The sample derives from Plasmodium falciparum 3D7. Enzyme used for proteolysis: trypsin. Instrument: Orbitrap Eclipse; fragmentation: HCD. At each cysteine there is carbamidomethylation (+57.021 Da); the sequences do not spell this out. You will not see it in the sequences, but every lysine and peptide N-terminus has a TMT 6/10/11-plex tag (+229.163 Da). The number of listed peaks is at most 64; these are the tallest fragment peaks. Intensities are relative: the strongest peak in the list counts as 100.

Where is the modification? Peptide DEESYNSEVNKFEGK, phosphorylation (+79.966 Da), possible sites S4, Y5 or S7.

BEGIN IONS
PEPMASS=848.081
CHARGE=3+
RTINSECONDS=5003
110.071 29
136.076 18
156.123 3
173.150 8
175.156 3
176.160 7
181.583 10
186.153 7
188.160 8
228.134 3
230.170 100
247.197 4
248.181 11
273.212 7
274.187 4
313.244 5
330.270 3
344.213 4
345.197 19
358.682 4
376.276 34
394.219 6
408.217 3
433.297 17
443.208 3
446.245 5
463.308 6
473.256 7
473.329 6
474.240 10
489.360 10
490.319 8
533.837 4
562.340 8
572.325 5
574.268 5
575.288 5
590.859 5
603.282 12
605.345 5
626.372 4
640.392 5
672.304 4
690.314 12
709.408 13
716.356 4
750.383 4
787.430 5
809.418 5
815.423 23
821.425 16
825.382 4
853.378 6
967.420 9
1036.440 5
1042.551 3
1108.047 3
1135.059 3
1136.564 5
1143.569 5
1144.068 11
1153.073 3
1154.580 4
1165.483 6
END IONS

It is on S7, making the peptide DEESYNS[+79.9663]EVNKFEGK. Checked against b5 at 853.378 and b6 at 967.420: S7 fits, no fit for Y5. It is S7, and not S4, that fits b4 at 690.314, b5 at 853.378 and b6 at 967.420.

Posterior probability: 0.99
Peak annotations: 136.076 immonium Y, 230.170 whole tag, 345.197 b1, 376.276 y1, 433.297 y2, 446.245 a2, 474.240 b2, 533.837 y5++, 562.340 y3, 575.288 a3, 590.859 y6++, 603.282 b3, 640.392 y7++, 672.304 b4-H2O, 690.314 b4, 709.408 y4, 815.423 parent-H3PO4+++, 825.382 a5, 853.378 b5, 967.420 b6, 1036.440 b7-H3PO4, 1165.483 b8-H3PO4